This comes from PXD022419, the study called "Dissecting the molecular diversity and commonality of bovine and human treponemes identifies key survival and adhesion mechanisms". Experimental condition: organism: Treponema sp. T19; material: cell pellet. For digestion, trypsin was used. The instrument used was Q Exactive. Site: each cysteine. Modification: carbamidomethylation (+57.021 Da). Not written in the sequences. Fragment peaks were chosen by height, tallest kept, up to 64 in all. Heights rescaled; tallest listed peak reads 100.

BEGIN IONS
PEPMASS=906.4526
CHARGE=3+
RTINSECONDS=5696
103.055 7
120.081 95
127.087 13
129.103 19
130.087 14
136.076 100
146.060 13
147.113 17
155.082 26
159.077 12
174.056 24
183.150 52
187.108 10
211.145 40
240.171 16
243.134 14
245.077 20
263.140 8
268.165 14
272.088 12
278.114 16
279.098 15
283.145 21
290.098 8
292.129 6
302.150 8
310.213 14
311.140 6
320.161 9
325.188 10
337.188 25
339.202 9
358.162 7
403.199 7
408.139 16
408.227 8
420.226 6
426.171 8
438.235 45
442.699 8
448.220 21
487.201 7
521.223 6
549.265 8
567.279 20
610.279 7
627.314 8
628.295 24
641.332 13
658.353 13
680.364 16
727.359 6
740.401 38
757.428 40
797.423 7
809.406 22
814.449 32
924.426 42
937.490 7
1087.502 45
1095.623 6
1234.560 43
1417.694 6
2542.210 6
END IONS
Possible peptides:
#1 LGYNPLVGPIASSDVFYDELETW(kyn)K (prob. 90%)
Bond coverage: 14 of 23 | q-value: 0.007 | Protein: Uridine phosphorylase (HMPREF9195_00019, A0AA87NT45) | Position in protein: 144-167 | Measured neutral mass: 2716.336 Da | Order not shown by the fragments: L1-N4, P5-L6, P9-A11, S12-V15
Explained peaks:
m/z 120.08: imm(F)
m/z 127.09: internal GP-CO
m/z 129.10: y1-H2O
m/z 130.09: y1-NH3
m/z 136.08: imm(Y)
m/z 147.11: y1
m/z 155.08: internal GP
m/z 159.08: internal AS
m/z 183.15: internal PL-CO
m/z 211.15: internal PL
m/z 243.13: internal EL
m/z 245.08: internal DE
m/z 268.17: internal GPI
m/z 272.09: internal SSD-H2O
m/z 278.11: internal YN
m/z 279.10: internal YD
m/z 283.15: internal FY-CO
m/z 290.10: internal SSD
m/z 292.13: internal TW(kyn)
m/z 310.21: internal PLV
m/z 311.14: internal FY
m/z 320.16: y2-NH3
m/z 325.19: internal NPL
m/z 337.19: y2
m/z 339.20: internal GPIA
m/z 358.16: internal DEL
m/z 408.14: internal YDE
m/z 420.23: y3-H2O
m/z 438.24: y3
m/z 448.22: b4
m/z 487.20: internal DELE
m/z 521.22: internal YDEL
m/z 549.27: y4-H2O
m/z 567.28: y4
m/z 641.33: b6-NH3
m/z 658.35: b6
m/z 680.36: y5
m/z 740.40: b7-NH3
m/z 757.43: b7
m/z 797.42: b8-NH3
m/z 809.41: y6
m/z 814.45: b8
m/z 924.43: y7
m/z 1087.50: y8
m/z 1095.62: b11
m/z 1234.56: y9